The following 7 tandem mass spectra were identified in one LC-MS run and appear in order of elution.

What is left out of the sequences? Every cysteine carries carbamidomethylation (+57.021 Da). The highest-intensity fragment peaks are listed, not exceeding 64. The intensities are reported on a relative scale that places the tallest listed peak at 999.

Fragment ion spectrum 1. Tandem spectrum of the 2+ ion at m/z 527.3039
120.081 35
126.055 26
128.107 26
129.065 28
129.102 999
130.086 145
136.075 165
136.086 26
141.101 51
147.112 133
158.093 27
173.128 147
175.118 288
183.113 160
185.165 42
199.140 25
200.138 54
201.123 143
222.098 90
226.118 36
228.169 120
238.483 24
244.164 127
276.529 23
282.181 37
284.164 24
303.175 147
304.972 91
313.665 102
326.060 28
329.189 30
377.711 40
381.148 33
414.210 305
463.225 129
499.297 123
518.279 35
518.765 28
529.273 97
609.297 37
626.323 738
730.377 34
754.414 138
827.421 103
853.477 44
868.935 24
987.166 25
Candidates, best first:
1) VTVKPPEQR: near certain
Molecular formula: C46H80N14O14; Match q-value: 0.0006; Measured neutral mass: 1052.593 Da; Order not shown by the fragments: V1-T2, P6-E7
Peak assignments:
120.081 35 ?
126.055 26 ?
128.107 26 ?
129.065 28 ?
129.102 999 ?
130.086 145 ?
136.075 165 ?
136.086 26 ?
141.101 51 ?
147.112 133 ?
158.093 27 y1-NH3
173.128 147 a2
175.118 288 y1
183.113 160 b2-H2O
185.165 42 ?
199.140 25 ?
200.138 54 ?
201.123 143 b2
222.098 90 ?
226.118 36 ?
228.169 120 int(VK)
238.483 24 ?
244.164 127 ?
276.529 23 ?
282.181 37 b3-H2O
284.164 24 ?
303.175 147 y2
304.972 91 ?
313.665 102 y5++
326.060 28 ?
329.189 30 ?
377.711 40 y6++
381.148 33 ?
414.210 305 y3-H2O
463.225 129 ?
499.297 123 ?
518.279 35 ?
518.765 28 ?
529.273 97 y4
609.297 37 y5-NH3
626.323 738 y5
730.377 34 ?
754.414 138 y6
827.421 103 ?
853.477 44 y7
868.935 24 ?
987.166 25 ?

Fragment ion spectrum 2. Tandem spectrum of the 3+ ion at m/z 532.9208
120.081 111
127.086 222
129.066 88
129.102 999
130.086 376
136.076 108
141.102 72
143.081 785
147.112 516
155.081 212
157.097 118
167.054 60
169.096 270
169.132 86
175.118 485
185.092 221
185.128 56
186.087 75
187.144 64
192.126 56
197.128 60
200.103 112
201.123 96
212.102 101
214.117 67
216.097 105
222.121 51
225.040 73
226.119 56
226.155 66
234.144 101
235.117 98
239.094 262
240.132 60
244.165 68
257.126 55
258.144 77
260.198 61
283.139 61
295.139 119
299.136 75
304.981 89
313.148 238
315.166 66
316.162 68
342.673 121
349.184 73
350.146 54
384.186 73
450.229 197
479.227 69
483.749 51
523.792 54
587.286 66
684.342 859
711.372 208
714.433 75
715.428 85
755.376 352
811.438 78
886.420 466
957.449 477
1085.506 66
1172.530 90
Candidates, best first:
1) AAAGGPSQAMAPHTSSR: near certain
Molecular formula: C64H105N23O23S; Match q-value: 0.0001; Measured neutral mass: 1595.741 Da; Order not shown by the fragments: G4-P6
Peak assignments:
120.081 111 ?
127.086 222 ?
129.066 88 ?
129.102 999 ?
130.086 376 ?
136.076 108 ?
141.102 72 ?
143.081 785 b2
147.112 516 ?
155.081 212 ?
157.097 118 ?
167.054 60 ?
169.096 270 ?
169.132 86 ?
175.118 485 y1
185.092 221 ?
185.128 56 ?
186.087 75 int(AGG)
187.144 64 ?
192.126 56 ?
197.128 60 ?
200.103 112 int(AAG)
201.123 96 ?
212.102 101 int(GGP)
214.117 67 b3
216.097 105 ?
222.121 51 ?
225.040 73 ?
226.119 56 ?
226.155 66 ?
234.144 101 ?
235.117 98 ?
239.094 262 ?
240.132 60 ?
244.165 68 ?
257.126 55 ?
258.144 77 ?
260.198 61 ?
283.139 61 int(AGGP)
295.139 119 int(PSQ-H2O)
299.136 75 int(GGPS)
304.981 89 ?
313.148 238 int(PSQ)
315.166 66 ?
316.162 68 ?
342.673 121 y6++
349.184 73 y3
350.146 54 ?
384.186 73 int(PSQA)
450.229 197 y4
479.227 69 y9++
483.749 51 ?
523.792 54 ?
587.286 66 y5
684.342 859 y6
711.372 208 ?
714.433 75 ?
715.428 85 ?
755.376 352 y7
811.438 78 ?
886.420 466 y8
957.449 477 y9
1085.506 66 y10
1172.530 90 y11

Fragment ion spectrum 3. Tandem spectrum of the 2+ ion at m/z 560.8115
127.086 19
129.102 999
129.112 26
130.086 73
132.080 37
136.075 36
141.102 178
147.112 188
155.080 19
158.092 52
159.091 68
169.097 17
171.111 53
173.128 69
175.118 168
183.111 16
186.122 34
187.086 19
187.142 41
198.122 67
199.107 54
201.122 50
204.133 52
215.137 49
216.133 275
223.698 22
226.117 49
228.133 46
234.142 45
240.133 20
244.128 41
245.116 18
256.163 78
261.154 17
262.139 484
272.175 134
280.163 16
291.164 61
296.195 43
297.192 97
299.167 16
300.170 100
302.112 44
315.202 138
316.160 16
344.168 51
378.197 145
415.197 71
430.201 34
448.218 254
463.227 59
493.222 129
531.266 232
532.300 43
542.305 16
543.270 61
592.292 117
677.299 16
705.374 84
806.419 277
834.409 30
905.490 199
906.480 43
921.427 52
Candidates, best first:
1) KSLSEDKVSK: very likely
Molecular formula: C47H85N13O18; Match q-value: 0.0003; Measured neutral mass: 1119.608 Da; Order not shown by the fragments: K1-S2, L3-S4, E5-V8
Peak assignments:
127.086 19 ?
129.102 999 y1-H2O
129.112 26 ?
130.086 73 y1-NH3
132.080 37 ?
136.075 36 ?
141.102 178 ?
147.112 188 y1
155.080 19 ?
158.092 52 ?
159.091 68 ?
169.097 17 ?
171.111 53 ?
173.128 69 ?
175.118 168 ?
183.111 16 ?
186.122 34 ?
187.086 19 ?
187.142 41 ?
198.122 67 b2-H2O
199.107 54 b2-NH3
201.122 50 ?
204.133 52 ?
215.137 49 ?
216.133 275 b2
223.698 22 ?
226.117 49 ?
228.133 46 ?
234.142 45 y2
240.133 20 ?
244.128 41 ?
245.116 18 ?
256.163 78 ?
261.154 17 ?
262.139 484 ?
272.175 134 ?
280.163 16 ?
291.164 61 ?
296.195 43 ?
297.192 97 ?
299.167 16 ?
300.170 100 ?
302.112 44 ?
315.202 138 y3-H2O
316.160 16 ?
344.168 51 ?
378.197 145 ?
415.197 71 ?
430.201 34 ?
448.218 254 ?
463.227 59 ?
493.222 129 ?
531.266 232 ?
532.300 43 ?
542.305 16 ?
543.270 61 ?
592.292 117 ?
677.299 16 ?
705.374 84 y6
806.419 277 ?
834.409 30 ?
905.490 199 y8
906.480 43 ?
921.427 52 ?

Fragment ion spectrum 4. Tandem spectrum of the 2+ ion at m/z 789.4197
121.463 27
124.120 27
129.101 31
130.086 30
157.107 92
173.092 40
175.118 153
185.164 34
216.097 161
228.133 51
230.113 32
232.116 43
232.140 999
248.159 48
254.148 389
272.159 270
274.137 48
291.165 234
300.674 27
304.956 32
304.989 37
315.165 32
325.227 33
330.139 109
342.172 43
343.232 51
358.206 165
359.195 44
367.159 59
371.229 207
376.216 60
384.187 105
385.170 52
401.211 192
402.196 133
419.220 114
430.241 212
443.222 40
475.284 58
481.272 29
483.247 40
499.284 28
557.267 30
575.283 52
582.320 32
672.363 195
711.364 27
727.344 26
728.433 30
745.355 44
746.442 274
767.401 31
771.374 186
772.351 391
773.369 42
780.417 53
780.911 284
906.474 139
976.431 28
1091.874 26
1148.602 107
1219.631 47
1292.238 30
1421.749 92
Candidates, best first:
1) RPVVTTHDLEAPSR: very likely
Molecular formula: C67H112N22O22; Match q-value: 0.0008; Measured neutral mass: 1576.825 Da; Order not shown by the fragments: P2-D8, L9-E10, P12-S13
Peak assignments:
121.463 27 ?
124.120 27 ?
129.101 31 ?
130.086 30 ?
157.107 92 y1-H2O
173.092 40 ?
175.118 153 y1
185.164 34 ?
216.097 161 ?
228.133 51 ?
230.113 32 ?
232.116 43 ?
232.140 999 ?
248.159 48 ?
254.148 389 ?
272.159 270 ?
274.137 48 ?
291.165 234 ?
300.674 27 ?
304.956 32 ?
304.989 37 ?
315.165 32 ?
325.227 33 a3
330.139 109 ?
342.172 43 y3-NH3
343.232 51 ?
358.206 165 ?
359.195 44 y3
367.159 59 ?
371.229 207 ?
376.216 60 ?
384.187 105 ?
385.170 52 ?
401.211 192 ?
402.196 133 ?
419.220 114 ?
430.241 212 y4
443.222 40 ?
475.284 58 ?
481.272 29 ?
483.247 40 ?
499.284 28 ?
557.267 30 ?
575.283 52 ?
582.320 32 ?
672.363 195 y6
711.364 27 y13++
727.344 26 ?
728.433 30 ?
745.355 44 ?
746.442 274 ?
767.401 31 ?
771.374 186 ?
772.351 391 ?
773.369 42 ?
780.417 53 p-H2O++
780.911 284 p-NH3++
906.474 139 b8
976.431 28 ?
1091.874 26 ?
1148.602 107 b10
1219.631 47 b11
1292.238 30 ?
1421.749 92 y13

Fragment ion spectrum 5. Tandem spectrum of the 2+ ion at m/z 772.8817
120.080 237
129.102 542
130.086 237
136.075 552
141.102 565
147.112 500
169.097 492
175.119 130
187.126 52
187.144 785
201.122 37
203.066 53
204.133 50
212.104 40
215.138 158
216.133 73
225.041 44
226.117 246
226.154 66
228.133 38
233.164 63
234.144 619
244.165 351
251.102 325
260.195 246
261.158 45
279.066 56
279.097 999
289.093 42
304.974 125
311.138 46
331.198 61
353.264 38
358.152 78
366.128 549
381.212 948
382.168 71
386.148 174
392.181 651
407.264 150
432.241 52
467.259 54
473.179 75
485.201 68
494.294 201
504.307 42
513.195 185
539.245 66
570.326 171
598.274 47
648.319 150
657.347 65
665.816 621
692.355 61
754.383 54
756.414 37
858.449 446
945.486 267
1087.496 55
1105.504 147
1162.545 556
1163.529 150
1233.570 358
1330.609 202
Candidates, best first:
1) TLPAGCSPLSETSPK: near certain
Molecular formula: C65H109N17O24S; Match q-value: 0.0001; Measured neutral mass: 1543.749 Da; Order not shown by the fragments: T1-L2, S10-E11
Peak assignments:
120.080 237 ?
129.102 542 y1-H2O
130.086 237 y1-NH3
136.075 552 ?
141.102 565 int(PA-CO)
147.112 500 y1
169.097 492 int(PA)
175.119 130 ?
187.126 52 ?
187.144 785 a2
201.122 37 int(LS)
203.066 53 ?
204.133 50 ?
212.104 40 ?
215.138 158 b2
216.133 73 ?
225.041 44 ?
226.117 246 int(PAG)
226.154 66 y2-H2O
228.133 38 ?
233.164 63 ?
234.144 619 ?
244.165 351 y2
251.102 325 ?
260.195 246 ?
261.158 45 ?
279.066 56 ?
279.097 999 ?
289.093 42 int(AGC)
304.974 125 ?
311.138 46 ?
331.198 61 y3
353.264 38 ?
358.152 78 ?
366.128 549 ?
381.212 948 y7++
382.168 71 ?
386.148 174 int(PAGC)
392.181 651 ?
407.264 150 ?
432.241 52 y4
467.259 54 ?
473.179 75 int(PAGCS)
485.201 68 ?
494.294 201 ?
504.307 42 ?
513.195 185 ?
539.245 66 ?
570.326 171 ?
598.274 47 ?
648.319 150 y6
657.347 65 ?
665.816 621 y13++
692.355 61 ?
754.383 54 ?
756.414 37 ?
858.449 446 y8
945.486 267 y9
1087.496 55 y10-H2O
1105.504 147 y10
1162.545 556 y11
1163.529 150 ?
1233.570 358 y12
1330.609 202 y13

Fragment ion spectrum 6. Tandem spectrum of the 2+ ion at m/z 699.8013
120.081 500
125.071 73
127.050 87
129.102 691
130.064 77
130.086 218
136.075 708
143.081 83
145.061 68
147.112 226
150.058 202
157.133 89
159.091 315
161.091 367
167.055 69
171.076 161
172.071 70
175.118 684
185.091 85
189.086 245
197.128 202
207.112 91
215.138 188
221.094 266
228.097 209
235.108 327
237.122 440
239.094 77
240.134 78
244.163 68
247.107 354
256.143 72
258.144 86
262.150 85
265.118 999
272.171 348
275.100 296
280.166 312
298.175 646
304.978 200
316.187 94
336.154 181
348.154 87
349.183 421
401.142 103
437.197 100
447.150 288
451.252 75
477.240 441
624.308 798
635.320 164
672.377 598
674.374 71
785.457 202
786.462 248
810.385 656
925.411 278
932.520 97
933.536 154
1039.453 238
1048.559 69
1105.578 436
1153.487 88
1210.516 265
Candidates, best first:
1) TSGNNDWFQSSR: near certain
Molecular formula: C58H83N19O22; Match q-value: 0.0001; Measured neutral mass: 1397.588 Da; Order not shown by the fragments: T1-S2
Peak assignments:
120.081 500 immonium F
125.071 73 ?
127.050 87 ?
129.102 691 ?
130.064 77 ?
130.086 218 ?
136.075 708 ?
143.081 83 ?
145.061 68 ?
147.112 226 ?
150.058 202 ?
157.133 89 ?
159.091 315 immonium W
161.091 367 a2
167.055 69 ?
171.076 161 b2-H2O
172.071 70 ?
175.118 684 y1
185.091 85 ?
189.086 245 b2
197.128 202 ?
207.112 91 ?
215.138 188 ?
221.094 266 ?
228.097 209 b3-H2O
235.108 327 ?
237.122 440 ?
239.094 77 ?
240.134 78 ?
244.163 68 ?
247.107 354 ?
256.143 72 ?
258.144 86 ?
262.150 85 y2
265.118 999 ?
272.171 348 ?
275.100 296 ?
280.166 312 ?
298.175 646 ?
304.978 200 ?
316.187 94 ?
336.154 181 ?
348.154 87 ?
349.183 421 y3
401.142 103 int(GNND)
437.197 100 ?
447.150 288 ?
451.252 75 ?
477.240 441 y4
624.308 798 y5
635.320 164 ?
672.377 598 ?
674.374 71 ?
785.457 202 ?
786.462 248 ?
810.385 656 y6
925.411 278 y7
932.520 97 ?
933.536 154 ?
1039.453 238 y8
1048.559 69 ?
1105.578 436 ?
1153.487 88 y9
1210.516 265 y10

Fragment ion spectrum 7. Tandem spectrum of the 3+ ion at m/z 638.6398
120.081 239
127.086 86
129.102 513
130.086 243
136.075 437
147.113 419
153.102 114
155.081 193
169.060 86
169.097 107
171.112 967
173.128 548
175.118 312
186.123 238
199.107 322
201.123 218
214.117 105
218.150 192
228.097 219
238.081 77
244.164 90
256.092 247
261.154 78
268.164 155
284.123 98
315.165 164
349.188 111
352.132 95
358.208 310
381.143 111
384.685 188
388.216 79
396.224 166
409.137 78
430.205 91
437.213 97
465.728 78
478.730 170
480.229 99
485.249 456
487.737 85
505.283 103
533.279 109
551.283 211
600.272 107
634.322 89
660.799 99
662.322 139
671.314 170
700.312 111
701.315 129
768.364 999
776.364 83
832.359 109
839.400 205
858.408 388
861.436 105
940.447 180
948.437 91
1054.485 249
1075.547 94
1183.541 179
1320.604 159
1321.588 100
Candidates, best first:
1) TPPGLQHENTAPADYFR: near certain
Molecular formula: C85H124N24O27; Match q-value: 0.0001; Measured neutral mass: 1912.898 Da; Order not shown by the fragments: T1-P2, P3-Q6, Y15-F16
Peak assignments:
120.081 239 immonium F
127.086 86 int(PG-CO)
129.102 513 ?
130.086 243 ?
136.075 437 immonium Y
147.113 419 ?
153.102 114 ?
155.081 193 int(PG)
169.060 86 ?
169.097 107 int(AP)
171.112 967 a2
173.128 548 ?
175.118 312 y1
186.123 238 ?
199.107 322 b2
201.123 218 ?
214.117 105 ?
218.150 192 ?
228.097 219 ?
238.081 77 ?
244.164 90 ?
256.092 247 ?
261.154 78 ?
268.164 155 a3
284.123 98 int(PAD)
315.165 164 ?
349.188 111 ?
352.132 95 ?
358.208 310 ?
381.143 111 ?
384.685 188 y6++
388.216 79 ?
396.224 166 int(PGLQ)
409.137 78 ?
430.205 91 ?
437.213 97 ?
465.728 78 ?
478.730 170 b9-H2O++
480.229 99 ?
485.249 456 y3
487.737 85 b9++
505.283 103 ?
533.279 109 int(PGLQH)
551.283 211 ?
600.272 107 y4
634.322 89 ?
660.799 99 y11++
662.322 139 int(PGLQHE)
671.314 170 y5
700.312 111 ?
701.315 129 ?
768.364 999 y6
776.364 83 ?
832.359 109 ?
839.400 205 y7
858.408 388 y15++
861.436 105 ?
940.447 180 y8
948.437 91 ?
1054.485 249 y9
1075.547 94 ?
1183.541 179 y10
1320.604 159 y11
1321.588 100 ?

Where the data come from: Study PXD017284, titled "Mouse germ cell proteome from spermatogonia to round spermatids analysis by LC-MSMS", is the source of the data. Sample organism: Mus musculus. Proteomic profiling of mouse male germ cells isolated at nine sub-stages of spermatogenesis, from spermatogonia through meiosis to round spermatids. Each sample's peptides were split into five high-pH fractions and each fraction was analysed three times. Digestion: trypsin. Recorded with HCD fragmentation (instrument: Q Exactive HF).